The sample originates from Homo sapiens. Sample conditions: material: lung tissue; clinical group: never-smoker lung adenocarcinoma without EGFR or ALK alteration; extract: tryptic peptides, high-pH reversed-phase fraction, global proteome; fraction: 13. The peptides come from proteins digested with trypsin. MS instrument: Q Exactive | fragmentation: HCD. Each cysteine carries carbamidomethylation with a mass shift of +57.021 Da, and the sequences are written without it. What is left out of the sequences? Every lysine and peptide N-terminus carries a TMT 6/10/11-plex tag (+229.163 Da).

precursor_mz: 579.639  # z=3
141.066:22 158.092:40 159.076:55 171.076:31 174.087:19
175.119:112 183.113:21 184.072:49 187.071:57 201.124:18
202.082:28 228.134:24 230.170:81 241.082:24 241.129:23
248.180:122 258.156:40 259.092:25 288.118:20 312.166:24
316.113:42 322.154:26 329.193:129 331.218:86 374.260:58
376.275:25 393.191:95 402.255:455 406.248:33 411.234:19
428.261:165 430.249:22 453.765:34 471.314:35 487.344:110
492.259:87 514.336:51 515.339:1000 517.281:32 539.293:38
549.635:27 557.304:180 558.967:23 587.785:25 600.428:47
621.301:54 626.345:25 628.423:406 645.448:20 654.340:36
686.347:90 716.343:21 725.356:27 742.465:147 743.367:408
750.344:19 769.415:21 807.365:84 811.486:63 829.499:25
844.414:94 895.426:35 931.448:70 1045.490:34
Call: TALINSTGEEVAM[+15.9949]R
Assignment confidence: near certain
Modifications: oxidation on M13; Explained intensity: 85%; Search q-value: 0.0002; Protein: Prelamin-A/C (LMNA, P02545); Residues: 528-541; Residues the ladder does not order: none
Labelled peaks: [(141.07, "internal TG-H2O"), (158.09, "y1-NH3"), (159.08, "internal TG"), (174.09, "internal NS-CO"), (175.12, "y1"), (184.07, "internal NS-H2O"), (187.07, "internal GE"), (202.08, "internal NS"), (228.13, "internal IN"), (230.17, "cleaved tag"), (241.08, "internal EE-H2O"), (258.16, "y2-CH4SO"), (259.09, "internal EE"), (288.12, "internal TGE"), (316.11, "internal GEE"), (322.15, "y2"), (329.19, "y3-CH4SO"), (331.22, "b1"), (374.26, "a2"), (393.19, "y3"), (402.26, "b2"), (428.26, "y4-CH4SO"), (487.34, "a3"), (492.26, "y4"), (515.34, "b3"), (557.30, "y5-CH4SO"), (600.43, "a4"), (621.30, "y5"), (628.42, "b4"), (686.35, "y6-CH4SO"), (742.47, "b5"), (743.37, "y7-CH4SO"), (750.34, "y6"), (807.37, "y7"), (811.49, "b6-H2O"), (829.50, "b6"), (844.41, "y8-CH4SO"), (931.45, "y9-CH4SO"), (1045.49, "y10-CH4SO")]